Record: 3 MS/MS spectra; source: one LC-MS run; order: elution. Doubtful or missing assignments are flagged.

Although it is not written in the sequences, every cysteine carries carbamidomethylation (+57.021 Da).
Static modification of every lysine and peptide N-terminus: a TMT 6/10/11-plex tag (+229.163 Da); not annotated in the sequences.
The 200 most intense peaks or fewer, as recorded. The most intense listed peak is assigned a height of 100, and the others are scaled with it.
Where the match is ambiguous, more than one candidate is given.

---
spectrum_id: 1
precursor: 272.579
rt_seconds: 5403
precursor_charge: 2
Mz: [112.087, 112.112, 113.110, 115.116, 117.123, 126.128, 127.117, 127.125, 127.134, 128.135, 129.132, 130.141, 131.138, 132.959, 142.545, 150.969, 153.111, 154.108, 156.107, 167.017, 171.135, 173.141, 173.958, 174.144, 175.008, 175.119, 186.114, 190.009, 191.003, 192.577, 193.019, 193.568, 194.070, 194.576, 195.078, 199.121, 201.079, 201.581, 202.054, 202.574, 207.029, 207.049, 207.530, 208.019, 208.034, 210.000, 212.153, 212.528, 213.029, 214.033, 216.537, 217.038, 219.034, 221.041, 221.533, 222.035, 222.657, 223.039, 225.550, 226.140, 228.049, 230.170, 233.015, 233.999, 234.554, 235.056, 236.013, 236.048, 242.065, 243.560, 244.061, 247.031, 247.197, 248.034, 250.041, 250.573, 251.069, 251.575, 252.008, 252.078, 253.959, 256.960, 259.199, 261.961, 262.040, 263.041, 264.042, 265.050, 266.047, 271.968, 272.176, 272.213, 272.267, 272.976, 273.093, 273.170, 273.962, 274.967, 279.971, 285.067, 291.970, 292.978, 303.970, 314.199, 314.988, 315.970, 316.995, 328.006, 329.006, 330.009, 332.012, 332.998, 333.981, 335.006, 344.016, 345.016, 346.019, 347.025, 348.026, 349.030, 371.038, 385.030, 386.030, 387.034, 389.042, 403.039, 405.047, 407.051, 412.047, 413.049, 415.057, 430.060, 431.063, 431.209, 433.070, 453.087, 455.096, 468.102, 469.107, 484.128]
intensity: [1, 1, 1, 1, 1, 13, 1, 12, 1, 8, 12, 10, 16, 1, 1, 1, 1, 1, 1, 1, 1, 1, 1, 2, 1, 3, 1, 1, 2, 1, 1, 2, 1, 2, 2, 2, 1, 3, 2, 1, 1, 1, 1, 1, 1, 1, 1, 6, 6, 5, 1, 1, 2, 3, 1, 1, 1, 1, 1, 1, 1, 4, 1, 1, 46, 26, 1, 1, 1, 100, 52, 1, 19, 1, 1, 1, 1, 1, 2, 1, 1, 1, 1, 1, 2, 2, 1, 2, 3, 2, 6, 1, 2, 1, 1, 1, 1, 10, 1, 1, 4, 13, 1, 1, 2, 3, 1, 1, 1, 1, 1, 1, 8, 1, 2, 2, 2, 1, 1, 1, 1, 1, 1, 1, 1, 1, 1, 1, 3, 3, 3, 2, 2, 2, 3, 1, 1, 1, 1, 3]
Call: none found

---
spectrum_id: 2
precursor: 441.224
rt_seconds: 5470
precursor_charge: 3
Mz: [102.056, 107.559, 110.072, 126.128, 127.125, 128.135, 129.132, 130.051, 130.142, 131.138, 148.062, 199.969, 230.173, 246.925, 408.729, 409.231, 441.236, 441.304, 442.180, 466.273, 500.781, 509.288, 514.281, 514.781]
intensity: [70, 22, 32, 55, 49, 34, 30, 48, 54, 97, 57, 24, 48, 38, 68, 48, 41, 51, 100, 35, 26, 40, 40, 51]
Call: no confident match

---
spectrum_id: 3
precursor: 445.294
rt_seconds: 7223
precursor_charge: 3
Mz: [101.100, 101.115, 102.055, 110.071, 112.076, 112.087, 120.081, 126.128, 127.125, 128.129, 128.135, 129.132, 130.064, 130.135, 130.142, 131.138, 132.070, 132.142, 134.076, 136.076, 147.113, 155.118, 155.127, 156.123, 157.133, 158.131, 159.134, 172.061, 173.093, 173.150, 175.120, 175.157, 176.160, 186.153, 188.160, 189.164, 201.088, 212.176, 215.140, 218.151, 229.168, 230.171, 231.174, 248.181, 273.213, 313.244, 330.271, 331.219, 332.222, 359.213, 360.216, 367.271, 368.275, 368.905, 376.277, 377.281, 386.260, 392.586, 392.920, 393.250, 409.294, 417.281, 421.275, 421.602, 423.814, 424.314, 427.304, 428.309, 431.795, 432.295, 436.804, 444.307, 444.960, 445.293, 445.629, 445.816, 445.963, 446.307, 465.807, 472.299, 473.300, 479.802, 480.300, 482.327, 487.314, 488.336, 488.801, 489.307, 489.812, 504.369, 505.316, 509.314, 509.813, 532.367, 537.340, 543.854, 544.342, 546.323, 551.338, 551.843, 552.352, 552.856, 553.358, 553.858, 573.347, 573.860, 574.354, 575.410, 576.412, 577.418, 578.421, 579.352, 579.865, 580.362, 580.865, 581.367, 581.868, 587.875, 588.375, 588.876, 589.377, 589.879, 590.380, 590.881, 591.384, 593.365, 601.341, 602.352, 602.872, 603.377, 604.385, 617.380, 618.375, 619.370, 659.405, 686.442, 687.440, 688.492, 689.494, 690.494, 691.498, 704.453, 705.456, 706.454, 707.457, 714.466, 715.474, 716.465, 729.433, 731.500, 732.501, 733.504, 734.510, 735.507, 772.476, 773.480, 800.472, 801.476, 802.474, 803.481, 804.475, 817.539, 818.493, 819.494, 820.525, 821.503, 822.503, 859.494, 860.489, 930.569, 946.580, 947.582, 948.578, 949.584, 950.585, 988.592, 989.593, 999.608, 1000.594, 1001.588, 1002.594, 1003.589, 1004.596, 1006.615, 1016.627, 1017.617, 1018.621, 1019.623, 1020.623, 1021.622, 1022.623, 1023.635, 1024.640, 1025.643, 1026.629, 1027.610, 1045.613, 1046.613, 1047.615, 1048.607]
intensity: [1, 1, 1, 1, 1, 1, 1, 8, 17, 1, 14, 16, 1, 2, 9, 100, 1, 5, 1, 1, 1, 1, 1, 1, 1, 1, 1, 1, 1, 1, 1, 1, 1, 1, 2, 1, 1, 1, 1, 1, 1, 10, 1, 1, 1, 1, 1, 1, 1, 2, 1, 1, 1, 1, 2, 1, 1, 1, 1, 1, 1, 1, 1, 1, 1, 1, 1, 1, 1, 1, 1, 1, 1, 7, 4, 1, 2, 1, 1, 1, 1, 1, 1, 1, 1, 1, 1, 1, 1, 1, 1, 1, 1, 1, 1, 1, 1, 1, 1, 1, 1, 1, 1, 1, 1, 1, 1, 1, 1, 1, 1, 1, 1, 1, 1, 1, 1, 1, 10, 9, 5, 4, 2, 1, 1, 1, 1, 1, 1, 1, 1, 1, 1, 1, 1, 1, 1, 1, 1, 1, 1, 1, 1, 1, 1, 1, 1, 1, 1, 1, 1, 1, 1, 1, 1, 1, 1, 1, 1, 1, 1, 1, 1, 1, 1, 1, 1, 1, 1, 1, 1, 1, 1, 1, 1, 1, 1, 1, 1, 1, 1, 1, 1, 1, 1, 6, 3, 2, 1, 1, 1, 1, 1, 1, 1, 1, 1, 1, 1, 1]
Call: unknown

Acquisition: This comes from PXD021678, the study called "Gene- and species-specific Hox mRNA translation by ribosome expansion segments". Sample source (organism): Mus musculus. 4xS1m aptamer RNA affinity pulldown from cryomilled lysates, RNase A elution, reduction/alkylation, trypsin digestion, C18 desalting, TMT 6plex labelling; nano-UPLC C18 180 min gradient, Orbitrap Elite data-dependent top-15 HCD. Sample details: strain: C3H/10T1/2; material: cell lysate; extract: 4xS1m aptamer RNA pulldown, RNase A eluate. Digestion protease: trypsin. Precursors were fragmented using HCD; instrument: LTQ Orbitrap Elite.